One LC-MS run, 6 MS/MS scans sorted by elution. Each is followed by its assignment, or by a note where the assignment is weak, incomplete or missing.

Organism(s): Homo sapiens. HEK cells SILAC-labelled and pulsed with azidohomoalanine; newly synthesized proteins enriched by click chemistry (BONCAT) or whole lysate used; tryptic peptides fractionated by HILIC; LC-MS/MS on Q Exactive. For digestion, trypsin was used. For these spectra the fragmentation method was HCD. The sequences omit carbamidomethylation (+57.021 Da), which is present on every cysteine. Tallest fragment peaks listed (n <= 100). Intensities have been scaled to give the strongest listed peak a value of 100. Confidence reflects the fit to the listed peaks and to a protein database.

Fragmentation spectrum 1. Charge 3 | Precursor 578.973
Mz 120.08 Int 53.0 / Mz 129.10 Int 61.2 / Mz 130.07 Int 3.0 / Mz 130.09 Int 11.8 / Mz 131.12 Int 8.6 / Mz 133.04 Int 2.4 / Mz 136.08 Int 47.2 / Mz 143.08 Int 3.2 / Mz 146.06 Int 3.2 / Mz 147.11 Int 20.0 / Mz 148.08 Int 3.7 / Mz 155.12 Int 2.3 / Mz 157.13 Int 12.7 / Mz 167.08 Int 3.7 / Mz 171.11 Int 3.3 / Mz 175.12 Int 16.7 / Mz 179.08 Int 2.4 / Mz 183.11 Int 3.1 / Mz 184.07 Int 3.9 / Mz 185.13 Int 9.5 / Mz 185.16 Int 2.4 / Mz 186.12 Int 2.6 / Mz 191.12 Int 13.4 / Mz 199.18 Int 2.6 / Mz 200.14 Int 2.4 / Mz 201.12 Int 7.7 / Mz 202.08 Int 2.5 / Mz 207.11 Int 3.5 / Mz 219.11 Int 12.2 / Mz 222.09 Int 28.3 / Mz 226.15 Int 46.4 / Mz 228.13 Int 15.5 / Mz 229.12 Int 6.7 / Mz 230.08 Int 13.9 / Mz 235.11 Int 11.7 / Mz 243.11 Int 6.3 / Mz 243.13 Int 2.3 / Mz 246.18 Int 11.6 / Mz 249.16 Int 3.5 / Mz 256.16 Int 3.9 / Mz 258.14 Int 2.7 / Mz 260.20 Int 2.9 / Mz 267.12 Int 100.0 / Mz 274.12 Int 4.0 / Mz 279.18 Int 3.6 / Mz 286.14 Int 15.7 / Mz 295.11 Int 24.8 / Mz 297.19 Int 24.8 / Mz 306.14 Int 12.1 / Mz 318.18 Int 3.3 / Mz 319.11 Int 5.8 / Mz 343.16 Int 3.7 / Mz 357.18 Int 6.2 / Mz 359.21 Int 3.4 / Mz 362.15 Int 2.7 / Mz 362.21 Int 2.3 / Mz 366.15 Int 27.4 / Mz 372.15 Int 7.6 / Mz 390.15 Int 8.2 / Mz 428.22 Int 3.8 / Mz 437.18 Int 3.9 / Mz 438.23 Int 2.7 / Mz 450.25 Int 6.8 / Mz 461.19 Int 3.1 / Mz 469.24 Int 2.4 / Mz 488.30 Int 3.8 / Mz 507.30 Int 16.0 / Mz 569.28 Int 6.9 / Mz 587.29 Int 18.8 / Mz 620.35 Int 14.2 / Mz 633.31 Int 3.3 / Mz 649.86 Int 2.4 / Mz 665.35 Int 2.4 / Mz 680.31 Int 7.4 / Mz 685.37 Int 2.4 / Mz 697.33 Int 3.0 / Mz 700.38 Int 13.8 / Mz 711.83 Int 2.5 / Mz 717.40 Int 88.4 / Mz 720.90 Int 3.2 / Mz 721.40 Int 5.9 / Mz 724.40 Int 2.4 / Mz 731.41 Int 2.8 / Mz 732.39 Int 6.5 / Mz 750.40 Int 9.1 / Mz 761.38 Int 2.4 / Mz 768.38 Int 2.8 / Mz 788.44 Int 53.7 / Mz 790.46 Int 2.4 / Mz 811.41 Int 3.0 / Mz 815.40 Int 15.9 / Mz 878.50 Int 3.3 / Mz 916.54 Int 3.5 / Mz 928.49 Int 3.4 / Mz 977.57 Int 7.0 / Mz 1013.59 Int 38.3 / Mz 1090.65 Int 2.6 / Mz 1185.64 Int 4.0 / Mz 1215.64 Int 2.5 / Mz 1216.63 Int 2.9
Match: MYAALGDPKAPGLGAFR
Confidence: 0.99
Alternatives: none found
Intensity explained: 64%
Peak assignments:
mz,ion
120.08,immonium F
136.08,immonium Y
143.08,int(AA)
157.13,int(AL-CO)
171.11,int(LG)
175.12,y1
185.13,int(AL)
191.12,int(AF-CO)
200.14,int(KA)
207.11,int(YA-CO)
219.11,int(AF)
226.15,int(PK)
228.13,int(GLG)
235.11,int(YA)
256.16,int(AAL)
267.12,a2
286.14,int(LGD)
295.11,b2
297.19,int(PKA)
306.14,int(YAA)
357.18,int(ALGD)
359.21,y7^2
366.15,b3
437.18,b4
450.25,y4
507.30,y10^2
620.35,y6
649.86,y13^2
700.38,y7-NH3
717.40,y7
720.90,y15^2
788.44,y8
916.54,y9
1013.59,y10
1185.64,y12

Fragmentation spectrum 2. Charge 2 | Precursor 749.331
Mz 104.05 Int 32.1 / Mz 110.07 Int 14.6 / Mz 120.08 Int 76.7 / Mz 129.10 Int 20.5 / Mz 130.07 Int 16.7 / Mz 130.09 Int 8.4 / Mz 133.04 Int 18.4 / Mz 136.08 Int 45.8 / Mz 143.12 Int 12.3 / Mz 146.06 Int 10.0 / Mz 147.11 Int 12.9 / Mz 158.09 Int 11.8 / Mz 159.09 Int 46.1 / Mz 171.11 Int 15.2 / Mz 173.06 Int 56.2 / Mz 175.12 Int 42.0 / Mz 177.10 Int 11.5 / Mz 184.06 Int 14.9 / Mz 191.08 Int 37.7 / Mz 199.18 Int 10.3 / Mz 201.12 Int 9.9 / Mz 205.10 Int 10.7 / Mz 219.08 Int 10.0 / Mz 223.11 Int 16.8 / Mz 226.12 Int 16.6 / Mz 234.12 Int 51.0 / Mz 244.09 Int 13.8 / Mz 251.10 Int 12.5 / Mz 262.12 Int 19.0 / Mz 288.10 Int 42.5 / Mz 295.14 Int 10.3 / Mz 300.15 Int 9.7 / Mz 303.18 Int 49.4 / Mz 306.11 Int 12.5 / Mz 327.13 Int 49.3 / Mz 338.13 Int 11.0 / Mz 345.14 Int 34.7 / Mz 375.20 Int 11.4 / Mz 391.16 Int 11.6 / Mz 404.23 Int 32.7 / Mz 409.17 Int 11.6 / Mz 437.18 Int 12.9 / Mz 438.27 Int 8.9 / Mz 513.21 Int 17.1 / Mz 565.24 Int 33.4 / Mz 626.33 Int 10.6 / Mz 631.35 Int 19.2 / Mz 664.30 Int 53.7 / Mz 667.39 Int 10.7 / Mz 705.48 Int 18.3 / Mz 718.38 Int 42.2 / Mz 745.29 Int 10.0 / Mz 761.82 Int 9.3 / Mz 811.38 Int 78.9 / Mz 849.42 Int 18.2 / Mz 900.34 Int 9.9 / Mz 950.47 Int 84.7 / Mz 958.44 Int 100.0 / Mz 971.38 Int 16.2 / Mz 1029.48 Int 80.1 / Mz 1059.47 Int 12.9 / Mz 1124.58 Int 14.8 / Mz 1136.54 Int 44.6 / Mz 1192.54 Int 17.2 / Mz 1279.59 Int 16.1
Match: MSSYAFFVQ(+0.98)TCR
Confidence: 0.99
Alternatives: none found
Intensity explained: 45%
Peak assignments:
mz,ion
104.05,immonium M
120.08,immonium F
133.04,immonium C(cam)
136.08,immonium Y
158.09,y1-NH3
175.12,y1
191.08,a2
219.08,b2
223.11,int(SY-CO)
251.10,int(SY)
288.10,b3-H2O
295.14,int(FF)
306.11,b3
338.13,int(SSY)
409.17,int(SSYA)
565.24,y4
664.30,y5
811.38,y6
958.44,y7
1029.48,y8
1192.54,y9
1279.59,y10

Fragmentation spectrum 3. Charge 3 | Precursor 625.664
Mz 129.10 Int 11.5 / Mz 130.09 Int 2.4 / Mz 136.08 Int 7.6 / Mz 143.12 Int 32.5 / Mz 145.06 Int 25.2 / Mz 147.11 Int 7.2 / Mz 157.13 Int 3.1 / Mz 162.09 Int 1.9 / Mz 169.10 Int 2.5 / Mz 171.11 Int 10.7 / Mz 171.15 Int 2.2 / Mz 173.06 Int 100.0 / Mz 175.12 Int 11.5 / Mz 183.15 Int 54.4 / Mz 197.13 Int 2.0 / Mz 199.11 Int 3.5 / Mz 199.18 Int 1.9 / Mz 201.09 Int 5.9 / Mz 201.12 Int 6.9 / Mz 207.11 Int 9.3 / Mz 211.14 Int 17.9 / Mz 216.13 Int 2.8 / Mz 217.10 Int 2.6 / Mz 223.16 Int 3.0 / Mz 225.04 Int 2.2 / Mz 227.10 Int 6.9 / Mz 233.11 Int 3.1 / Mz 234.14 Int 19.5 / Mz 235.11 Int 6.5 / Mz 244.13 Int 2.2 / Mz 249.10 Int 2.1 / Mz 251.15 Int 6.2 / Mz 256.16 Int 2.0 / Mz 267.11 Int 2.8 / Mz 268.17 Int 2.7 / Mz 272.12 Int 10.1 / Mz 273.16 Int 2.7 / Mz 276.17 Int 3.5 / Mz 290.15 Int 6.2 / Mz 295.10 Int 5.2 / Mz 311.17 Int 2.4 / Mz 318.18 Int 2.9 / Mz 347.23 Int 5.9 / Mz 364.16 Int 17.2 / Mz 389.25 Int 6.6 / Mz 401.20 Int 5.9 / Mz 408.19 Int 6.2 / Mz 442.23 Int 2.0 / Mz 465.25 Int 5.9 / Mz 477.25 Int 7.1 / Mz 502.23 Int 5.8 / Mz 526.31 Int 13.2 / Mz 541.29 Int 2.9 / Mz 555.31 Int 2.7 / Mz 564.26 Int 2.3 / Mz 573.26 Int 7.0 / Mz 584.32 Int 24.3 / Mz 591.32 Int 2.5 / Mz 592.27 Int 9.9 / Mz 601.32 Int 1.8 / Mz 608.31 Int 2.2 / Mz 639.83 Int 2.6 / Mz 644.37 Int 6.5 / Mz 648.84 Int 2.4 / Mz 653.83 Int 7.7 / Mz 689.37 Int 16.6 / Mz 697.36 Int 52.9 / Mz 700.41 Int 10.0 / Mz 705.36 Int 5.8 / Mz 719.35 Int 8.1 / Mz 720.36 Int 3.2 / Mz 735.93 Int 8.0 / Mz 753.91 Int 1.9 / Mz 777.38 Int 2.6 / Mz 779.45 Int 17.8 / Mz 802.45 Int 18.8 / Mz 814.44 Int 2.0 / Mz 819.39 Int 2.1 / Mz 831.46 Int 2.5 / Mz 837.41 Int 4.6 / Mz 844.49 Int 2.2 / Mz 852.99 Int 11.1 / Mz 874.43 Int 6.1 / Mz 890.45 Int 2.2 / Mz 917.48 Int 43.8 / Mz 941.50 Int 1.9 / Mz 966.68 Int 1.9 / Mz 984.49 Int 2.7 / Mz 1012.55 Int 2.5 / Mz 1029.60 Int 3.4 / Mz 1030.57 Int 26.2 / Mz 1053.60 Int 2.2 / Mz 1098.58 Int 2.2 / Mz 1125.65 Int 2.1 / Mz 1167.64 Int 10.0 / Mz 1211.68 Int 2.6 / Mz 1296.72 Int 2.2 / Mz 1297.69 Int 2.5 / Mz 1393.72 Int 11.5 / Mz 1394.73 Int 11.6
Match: (+43.01)-EVPIPEHIDIYHLTR
Confidence: 0.99
Alternatives: none found
Intensity explained: 61%
Peak assignments:
mz,ion
136.08,immonium Y
145.06,a1
173.06,b1
175.12,y1
183.15,int(PI-CO)
197.13,int(VP)
199.11,int(PE-CO)
211.14,int(PI)
223.16,int(HI-CO)
227.10,int(PE)
244.13,a2
249.10,int(EH-H2O)
251.15,int(HI)
267.11,int(EH)
272.12,b2
276.17,y2
364.16,int(PEH)
389.25,y3
477.25,int(IPEH)
526.31,y4
584.32,y9^2
592.27,int(PEHID)
639.83,y10-H2O^2
648.84,y10^2
689.37,y5
697.36,y11^2
705.36,int(PEHIDI)
753.91,y12^2
802.45,y6
917.48,y7
1012.55,y8-H2O
1030.57,y8
1167.64,y9
1393.72,y11

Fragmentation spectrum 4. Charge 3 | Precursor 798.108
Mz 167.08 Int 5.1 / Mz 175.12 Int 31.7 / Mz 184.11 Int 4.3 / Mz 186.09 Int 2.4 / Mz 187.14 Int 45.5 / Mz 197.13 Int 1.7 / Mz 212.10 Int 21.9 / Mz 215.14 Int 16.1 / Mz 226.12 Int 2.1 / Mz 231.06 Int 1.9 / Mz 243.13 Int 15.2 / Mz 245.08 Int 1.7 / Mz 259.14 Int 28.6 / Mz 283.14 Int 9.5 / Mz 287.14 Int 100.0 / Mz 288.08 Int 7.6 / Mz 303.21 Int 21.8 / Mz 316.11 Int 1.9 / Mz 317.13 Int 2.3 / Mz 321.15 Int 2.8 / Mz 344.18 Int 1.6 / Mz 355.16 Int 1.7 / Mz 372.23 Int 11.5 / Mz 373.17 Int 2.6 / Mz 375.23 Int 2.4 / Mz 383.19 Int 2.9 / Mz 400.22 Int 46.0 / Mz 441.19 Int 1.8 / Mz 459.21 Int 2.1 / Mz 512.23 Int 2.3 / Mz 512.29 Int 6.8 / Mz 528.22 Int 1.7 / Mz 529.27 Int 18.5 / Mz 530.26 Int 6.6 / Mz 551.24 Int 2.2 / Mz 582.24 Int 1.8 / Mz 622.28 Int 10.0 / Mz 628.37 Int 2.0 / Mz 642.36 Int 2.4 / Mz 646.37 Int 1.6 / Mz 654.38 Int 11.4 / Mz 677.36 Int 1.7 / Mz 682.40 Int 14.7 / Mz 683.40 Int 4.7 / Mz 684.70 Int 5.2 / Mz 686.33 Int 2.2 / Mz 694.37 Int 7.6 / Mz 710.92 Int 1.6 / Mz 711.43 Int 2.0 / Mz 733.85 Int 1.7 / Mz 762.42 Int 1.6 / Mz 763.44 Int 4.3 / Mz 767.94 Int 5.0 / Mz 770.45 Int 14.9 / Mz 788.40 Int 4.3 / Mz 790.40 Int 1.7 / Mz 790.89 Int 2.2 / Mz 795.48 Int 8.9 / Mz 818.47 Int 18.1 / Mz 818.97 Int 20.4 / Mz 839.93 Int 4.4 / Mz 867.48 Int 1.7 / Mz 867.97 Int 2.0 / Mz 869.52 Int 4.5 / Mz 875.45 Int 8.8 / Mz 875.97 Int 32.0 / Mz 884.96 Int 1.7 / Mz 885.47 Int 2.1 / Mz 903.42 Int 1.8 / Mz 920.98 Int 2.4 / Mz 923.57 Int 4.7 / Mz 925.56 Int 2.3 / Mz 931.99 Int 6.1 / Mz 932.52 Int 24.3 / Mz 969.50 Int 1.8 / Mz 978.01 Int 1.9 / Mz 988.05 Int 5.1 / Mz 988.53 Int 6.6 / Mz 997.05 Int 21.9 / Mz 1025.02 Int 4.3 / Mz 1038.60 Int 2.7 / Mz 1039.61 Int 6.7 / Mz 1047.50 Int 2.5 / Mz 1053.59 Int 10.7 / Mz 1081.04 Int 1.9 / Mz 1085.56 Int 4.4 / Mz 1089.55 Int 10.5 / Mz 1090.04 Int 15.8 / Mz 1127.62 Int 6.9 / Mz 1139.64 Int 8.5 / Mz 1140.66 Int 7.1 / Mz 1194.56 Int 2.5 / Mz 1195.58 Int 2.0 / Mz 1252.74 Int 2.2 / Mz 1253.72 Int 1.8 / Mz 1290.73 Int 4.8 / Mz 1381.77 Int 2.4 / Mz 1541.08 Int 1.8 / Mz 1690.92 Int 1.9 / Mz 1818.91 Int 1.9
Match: (+42.01)-PFLELDTNLPANRVPAGLEKR
Confidence: 0.99
Alternatives: none found
Intensity explained: 59%
Peak assignments:
mz,ion
175.12,y1
186.09,int(AN)
197.13,int(VP)
215.14,int(LE-CO)
226.12,int(PAG)
243.13,int(LE)
259.14,a2
283.14,int(PAN)
287.14,b2
303.21,y2
372.23,a3
400.22,b3
459.21,int(ELDT)
529.27,b4
654.38,y12^2
710.92,y13^2
711.43,y13^2 13C
767.94,y14^2
770.45,y7
818.47,y15^2
818.97,y15^2 13C
869.52,y8
875.97,y16^2
932.52,y17^2
988.53,y18-NH3^2
997.05,y18^2
1053.59,y19^2
1085.56,b9
1290.73,y12-NH3

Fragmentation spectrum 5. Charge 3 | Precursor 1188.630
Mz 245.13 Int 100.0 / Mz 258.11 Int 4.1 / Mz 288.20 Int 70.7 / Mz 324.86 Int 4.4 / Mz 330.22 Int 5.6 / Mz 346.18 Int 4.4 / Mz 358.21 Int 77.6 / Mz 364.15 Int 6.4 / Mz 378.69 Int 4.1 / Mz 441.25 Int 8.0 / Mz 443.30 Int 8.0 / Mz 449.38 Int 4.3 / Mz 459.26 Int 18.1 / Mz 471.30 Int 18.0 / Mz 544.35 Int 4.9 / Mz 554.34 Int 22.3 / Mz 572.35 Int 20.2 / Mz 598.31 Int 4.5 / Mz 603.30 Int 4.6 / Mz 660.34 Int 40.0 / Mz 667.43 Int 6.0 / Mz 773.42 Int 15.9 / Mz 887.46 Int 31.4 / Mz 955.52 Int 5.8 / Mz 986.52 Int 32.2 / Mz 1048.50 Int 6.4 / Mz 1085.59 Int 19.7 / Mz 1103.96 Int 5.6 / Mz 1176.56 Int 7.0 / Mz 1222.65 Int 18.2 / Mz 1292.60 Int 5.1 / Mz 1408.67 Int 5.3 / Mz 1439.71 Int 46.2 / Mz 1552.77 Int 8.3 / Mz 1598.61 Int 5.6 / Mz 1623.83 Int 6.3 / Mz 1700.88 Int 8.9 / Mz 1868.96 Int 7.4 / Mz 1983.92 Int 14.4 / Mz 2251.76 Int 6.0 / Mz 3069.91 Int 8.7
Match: LTPFIIQENLNLALNSASAIGCHVVNIGAEDLR isolated at M+1
Confidence: 0.85
Alternatives: none found
Intensity explained: 84%
Peak assignments:
mz,ion
245.13,int(PF)
258.11,int(QE)
288.20,y2
346.18,int(TPF)
358.21,int(PFI)
378.69,y7-NH3^2
441.25,b4-H2O
459.26,b4
471.30,int(PFII)
544.35,a5
554.34,b5-H2O
572.35,b5
603.30,y5
660.34,y6
667.43,b6-H2O
773.42,y7
887.46,y8
986.52,y9
1085.59,y10
1222.65,y11
1439.71,y13
1552.77,y14
1623.83,y15
1868.96,y18

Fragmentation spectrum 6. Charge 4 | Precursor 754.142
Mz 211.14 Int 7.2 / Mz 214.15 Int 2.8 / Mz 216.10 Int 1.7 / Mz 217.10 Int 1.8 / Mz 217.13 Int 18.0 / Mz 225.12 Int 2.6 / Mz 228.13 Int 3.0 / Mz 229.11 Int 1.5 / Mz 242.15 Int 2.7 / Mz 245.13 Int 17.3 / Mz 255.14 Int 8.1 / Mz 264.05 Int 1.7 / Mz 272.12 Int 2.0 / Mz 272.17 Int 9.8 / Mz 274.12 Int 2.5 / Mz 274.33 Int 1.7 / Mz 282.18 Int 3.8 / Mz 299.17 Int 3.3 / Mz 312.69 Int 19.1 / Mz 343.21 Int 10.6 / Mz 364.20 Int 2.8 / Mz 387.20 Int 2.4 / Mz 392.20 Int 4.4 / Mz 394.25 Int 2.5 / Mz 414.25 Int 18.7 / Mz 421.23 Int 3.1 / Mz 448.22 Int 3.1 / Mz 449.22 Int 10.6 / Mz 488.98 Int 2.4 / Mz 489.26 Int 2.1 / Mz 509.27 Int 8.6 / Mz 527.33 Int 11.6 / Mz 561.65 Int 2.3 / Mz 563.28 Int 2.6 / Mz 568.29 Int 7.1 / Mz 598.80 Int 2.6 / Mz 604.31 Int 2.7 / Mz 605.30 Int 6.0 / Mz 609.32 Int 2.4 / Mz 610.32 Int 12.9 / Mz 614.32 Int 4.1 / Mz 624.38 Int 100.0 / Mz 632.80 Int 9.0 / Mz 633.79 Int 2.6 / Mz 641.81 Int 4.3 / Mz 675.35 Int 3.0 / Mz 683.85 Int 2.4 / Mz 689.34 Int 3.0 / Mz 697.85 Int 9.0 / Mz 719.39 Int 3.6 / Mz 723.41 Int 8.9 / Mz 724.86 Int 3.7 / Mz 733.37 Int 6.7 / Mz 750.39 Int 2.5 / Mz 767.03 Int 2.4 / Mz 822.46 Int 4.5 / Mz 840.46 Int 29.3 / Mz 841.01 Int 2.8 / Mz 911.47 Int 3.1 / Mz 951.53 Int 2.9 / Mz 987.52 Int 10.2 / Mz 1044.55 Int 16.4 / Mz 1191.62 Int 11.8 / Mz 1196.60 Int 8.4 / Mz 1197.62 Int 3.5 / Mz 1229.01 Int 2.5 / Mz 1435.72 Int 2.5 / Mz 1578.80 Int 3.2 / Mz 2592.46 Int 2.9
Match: QLDSYKN(+0.98)GFLNLALPFFGFSEPLAAPR
Confidence: 0.80
Alternatives: QLDSYKNGFLN(+0.98)LALPFFGFSEPLAAPR - 0.15
Peak assignments (first sequence):
mz,ion
211.14,int(LP)
214.15,a2
217.13,int(PF-CO)
225.12,b2-NH3
228.13,int(LN)
242.15,b2
245.13,int(PF)
255.14,y2-NH3
272.17,y2
282.18,int(ALP)
299.17,int(NLA)
312.69,y6^2
343.21,y3
392.20,int(PFF)
414.25,y4
448.22,int(KN(+0.98)GF)
449.22,int(PFFG)
527.33,y5
624.38,y6
689.34,b12-NH3^2
697.85,b12^2
733.37,b13^2
840.46,y8
987.52,y9
1044.55,y10
1191.62,y11
1435.72,y13
1578.80,b14